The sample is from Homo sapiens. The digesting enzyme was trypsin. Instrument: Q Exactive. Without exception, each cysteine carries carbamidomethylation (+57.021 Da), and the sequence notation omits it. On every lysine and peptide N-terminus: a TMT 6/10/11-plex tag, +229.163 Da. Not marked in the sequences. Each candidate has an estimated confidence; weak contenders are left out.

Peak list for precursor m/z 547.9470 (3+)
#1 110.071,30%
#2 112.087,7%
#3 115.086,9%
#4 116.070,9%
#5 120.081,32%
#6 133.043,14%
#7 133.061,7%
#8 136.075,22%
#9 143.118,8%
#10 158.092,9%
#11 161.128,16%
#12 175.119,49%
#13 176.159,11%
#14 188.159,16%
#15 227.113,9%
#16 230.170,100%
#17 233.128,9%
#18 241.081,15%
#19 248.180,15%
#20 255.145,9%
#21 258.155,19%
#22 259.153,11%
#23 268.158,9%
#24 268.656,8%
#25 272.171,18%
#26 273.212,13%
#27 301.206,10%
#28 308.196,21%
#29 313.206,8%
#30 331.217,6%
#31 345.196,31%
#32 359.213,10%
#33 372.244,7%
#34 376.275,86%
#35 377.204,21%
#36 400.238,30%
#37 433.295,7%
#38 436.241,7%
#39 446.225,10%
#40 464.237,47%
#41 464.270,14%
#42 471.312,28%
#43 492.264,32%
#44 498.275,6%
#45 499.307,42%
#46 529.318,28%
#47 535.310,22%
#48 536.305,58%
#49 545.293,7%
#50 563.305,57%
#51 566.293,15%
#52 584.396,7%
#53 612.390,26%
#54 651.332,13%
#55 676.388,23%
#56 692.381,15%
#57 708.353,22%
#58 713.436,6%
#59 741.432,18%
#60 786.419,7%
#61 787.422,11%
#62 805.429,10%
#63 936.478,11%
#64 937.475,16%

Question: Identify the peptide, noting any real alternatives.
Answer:
- M[Oxidation]SVIEEGDCK (secure, 99%)

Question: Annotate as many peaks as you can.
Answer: y1+ (376.275); y2+ (536.305); y2++ (268.656); y3+ (651.332); y4+ (708.353); b1+ (377.204); b2+ (464.237); b3+ (563.305); b4+ (676.388); b5+ (805.429); b2-CH4SO+ (400.238); b2-H2O+ (446.225); b3-CH4SO+ (499.307); b3-H2O+ (545.293); b4-CH4SO+ (612.390); b5-CH4SO+ (741.432); b5-H2O+ (787.422); a2+ (436.241); a3+ (535.310); imm. C(cam) (133.043); intact tag (230.170)

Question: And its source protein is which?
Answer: Glycogen phosphorylase, brain form (PYGB, P11216), residues 429 to 438.